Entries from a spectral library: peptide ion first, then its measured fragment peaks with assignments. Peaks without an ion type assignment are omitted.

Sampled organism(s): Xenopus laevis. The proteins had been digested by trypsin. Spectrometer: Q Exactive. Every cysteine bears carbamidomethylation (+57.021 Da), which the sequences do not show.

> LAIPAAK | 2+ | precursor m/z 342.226
86.097, int 1.00 [Imm-L/I]
386.240, int 0.48 [y_4]
185.129, int 0.26 [b_2]
157.134, int 0.19 [a_2]
499.324, int 0.15 [y_5]
218.150, int 0.11 [y_2]
570.361, int 0.10 [y_6]
240.134, int 0.09 [internal PAA]
70.066, int 0.06 [Imm-P]
169.097, int 0.05 [internal PA]
289.188, int 0.04 [y_3]
129.102, int 0.04 [y_1-H2O]
147.113, int 0.03 [y_1]
193.624, int 0.03 [y_4 2+]
84.081, int 0.02 [Imm-K-NH3]
200.139, int 0.01 [y_2-H2O]
250.166, int 0.01 [y_5 2+]
368.228, int 0.01 [y_4-H2O]
141.102, int 0.01 [internal PA-CO]
353.218, int 0.01 [internal AIPA]
Match confidence: secure

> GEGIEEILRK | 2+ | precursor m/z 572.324
787.467, int 1.00 [y_6]
86.097, int 0.91 [Imm-L/I]
479.291, int 0.56 [y_8 2+]
244.093, int 0.52 [b_3]
143.118, int 0.49 [internal GI-CO]
187.071, int 0.39 [b_2]
658.425, int 0.38 [y_5]
159.077, int 0.36 [a_2]
329.182, int 0.34 [a_4]
957.573, int 0.33 [y_8]
129.102, int 0.24 [y_1-H2O]
529.382, int 0.18 [y_4]
416.298, int 0.18 [y_3]
147.113, int 0.17 [y_1]
303.214, int 0.14 [y_2]
171.113, int 0.12 [internal GI]
102.055, int 0.11 [Imm-E]
450.779, int 0.10 [y_7 2+]
769.455, int 0.10 [y_6-H2O]
130.086, int 0.09 [y_1-NH3]
394.239, int 0.09 [y_6 2+]
385.230, int 0.09 [y_6-H2O 2+]
357.176, int 0.09 [b_4]
563.318, int 0.08 [prec-H2O 2+]
Match confidence: secure

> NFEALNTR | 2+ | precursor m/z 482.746
234.124, int 1.00 [a_2]
86.097, int 0.77 [Imm-L/I]
703.372, int 0.73 [y_6]
120.081, int 0.70 [Imm-F]
574.332, int 0.66 [y_5]
87.056, int 0.23 [a_1]
262.118, int 0.20 [b_2]
102.055, int 0.20 [Imm-E]
503.293, int 0.19 [y_4]
390.209, int 0.16 [y_3]
245.093, int 0.13 [b_2-NH3]
74.061, int 0.12 [Imm-T]
685.360, int 0.10 [y_6-H2O]
Match confidence: secure

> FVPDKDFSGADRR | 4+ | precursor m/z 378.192
120.081, int 1.00 [Imm-F]
219.149, int 0.63 [a_2]
421.874, int 0.62 [y_11 3+]
583.781, int 0.52 [y_10 2+]
526.268, int 0.44 [y_9 2+]
404.706, int 0.30 [y_7 2+]
462.220, int 0.20 [y_8 2+]
166.114, int 0.14 [y_2 2+]
331.219, int 0.12 [y_2]
175.119, int 0.12 [y_1]
185.092, int 0.11 [internal PD-CO]
416.202, int 0.10 [b_7-H2O 2+]
247.144, int 0.08 [b_2]
213.087, int 0.07 [internal PD]
517.267, int 0.06 [y_9-H2O 2+]
316.659, int 0.05 [y_11 4+]
575.269, int 0.04 [y_10-NH3 2+]
456.209, int 0.03 [internal PDKD]
244.129, int 0.03 [internal DK]
359.158, int 0.02 [internal DKD]
235.109, int 0.01 [internal FS]
643.326, int 0.01 [y_6-H2O]
112.087, int 0.01 [Imm-R-NH3]
287.656, int 0.01 [y_5 2+]
557.279, int 0.01 [y_5-NH3]
Match confidence: secure